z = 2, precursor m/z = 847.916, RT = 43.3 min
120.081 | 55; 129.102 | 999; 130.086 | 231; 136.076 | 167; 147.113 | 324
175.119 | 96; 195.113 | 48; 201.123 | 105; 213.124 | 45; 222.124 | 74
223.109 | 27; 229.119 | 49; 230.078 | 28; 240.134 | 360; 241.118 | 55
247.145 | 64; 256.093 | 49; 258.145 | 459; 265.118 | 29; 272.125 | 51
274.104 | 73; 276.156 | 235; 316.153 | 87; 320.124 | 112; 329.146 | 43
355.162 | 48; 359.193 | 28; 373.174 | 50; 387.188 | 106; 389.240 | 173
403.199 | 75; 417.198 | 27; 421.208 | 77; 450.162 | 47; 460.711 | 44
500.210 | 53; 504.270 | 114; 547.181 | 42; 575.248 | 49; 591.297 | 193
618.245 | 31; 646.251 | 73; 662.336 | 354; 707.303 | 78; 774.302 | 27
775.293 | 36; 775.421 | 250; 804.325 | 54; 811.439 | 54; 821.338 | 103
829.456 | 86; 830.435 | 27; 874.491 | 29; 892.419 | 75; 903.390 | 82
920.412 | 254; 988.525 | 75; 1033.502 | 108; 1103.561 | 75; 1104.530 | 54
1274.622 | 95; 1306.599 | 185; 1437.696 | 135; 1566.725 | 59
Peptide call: KEYGNDNVIASDIEK [confident]
Modifications: none
Molecular formula: C72H115N19O28
Cleavages seen: 13 of 14
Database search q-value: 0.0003
Source protein: NAD-dependent epimerase/dehydratase domain-containing protein (TDE_2401, Q73JL7)
Species: Treponema denticola
Observed mass: 1693.817 Da
Peaks accounted for: 129.102 is y1-18 | 130.086 is y1-17 | 136.076 is immonium Y | 147.113 is y1 | 201.123 is int. DI-28 | 229.119 is int. DI | 230.078 is int. ND | 240.134 is b2-18 | 241.118 is b2-17 | 256.093 is int. ASD-18 | 258.145 is b2 | 274.104 is int. ASD | 276.156 is y2 | 316.153 is int. SDI | 329.146 is int. DNV | 387.188 is int. IASD | 389.240 is y3 | 403.199 is b3-18 | 421.208 is b3 | 450.162 is int. YGND | 460.711 is b8^2 | 504.270 is y4 | 575.248 is b5-17 | 591.297 is y5 | 662.336 is y6 | 707.303 is b6 | 775.421 is y7 | 804.325 is b7-17 | 821.338 is b7 | 874.491 is y8 | 892.419 is a8 | 903.390 is b8-17 | 920.412 is b8 | 988.525 is y9 | 1033.502 is b9 | 1103.561 is y10 | 1104.530 is b10 | 1274.622 is y12 | 1306.599 is b12 | 1437.696 is y13 | 1566.725 is y14

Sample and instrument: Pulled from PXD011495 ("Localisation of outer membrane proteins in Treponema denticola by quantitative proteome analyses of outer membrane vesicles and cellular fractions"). The sample under study is from Treponema denticola ATCC 35405. Recorded for this sample: strain: ATCC 35405. Proteolytic enzyme: trypsin. For these measurements the instrument was Q Exactive and fragmentation was done by HCD.